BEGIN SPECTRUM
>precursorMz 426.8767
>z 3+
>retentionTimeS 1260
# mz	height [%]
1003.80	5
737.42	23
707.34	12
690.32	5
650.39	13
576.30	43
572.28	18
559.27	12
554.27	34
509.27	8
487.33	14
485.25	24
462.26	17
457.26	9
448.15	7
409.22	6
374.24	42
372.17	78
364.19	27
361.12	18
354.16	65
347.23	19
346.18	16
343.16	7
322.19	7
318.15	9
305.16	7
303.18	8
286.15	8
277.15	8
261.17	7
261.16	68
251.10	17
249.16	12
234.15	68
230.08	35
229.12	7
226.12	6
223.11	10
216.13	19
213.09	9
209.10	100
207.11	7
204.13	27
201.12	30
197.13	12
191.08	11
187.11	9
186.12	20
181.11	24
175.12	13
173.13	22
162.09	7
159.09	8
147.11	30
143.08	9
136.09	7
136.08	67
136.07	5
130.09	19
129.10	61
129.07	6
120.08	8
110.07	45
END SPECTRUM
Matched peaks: 147.11 is y1 | 234.15 is y2 | 347.23 is y3 | 462.26 is y4 | 576.30 is y5 | 707.34 is y6 | 209.10 is b2 | 372.17 is b3 | 485.25 is b4 | 572.28 is b5 | 129.10 is y1-H2O | 130.09 is y1-NH3 | 216.13 is y2-H2O | 559.27 is y5-NH3 | 690.32 is y6-NH3 | 354.16 is b3-H2O | 554.27 is b5-H2O | 343.16 is b6-H2O(2+) | 181.11 is a2 | 457.26 is a4 | 173.13 is internal-LS-CO | 201.12 is internal-LS | 229.12 is internal-DI | 230.08 is internal-ND | 249.16 is internal-YL-CO | 277.15 is internal-YL | 346.18 is internal-YLS-H2O | 361.12 is internal-MND | 364.19 is internal-YLS | 448.15 is internal-SMND | 110.07 is immonium H | 136.08 is immonium Y
Proposed sequence: HAYLSMNDISK
Estimated confidence: near certain, 99%
Other possibilities: none
Modifications: none; Elemental formula: C55H87N15O18S; Precursor error: +0.7 ppm; Matched intensity: 70%; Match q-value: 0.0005

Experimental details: The peptides result from digestion with trypsin. Data acquired on Q Exactive.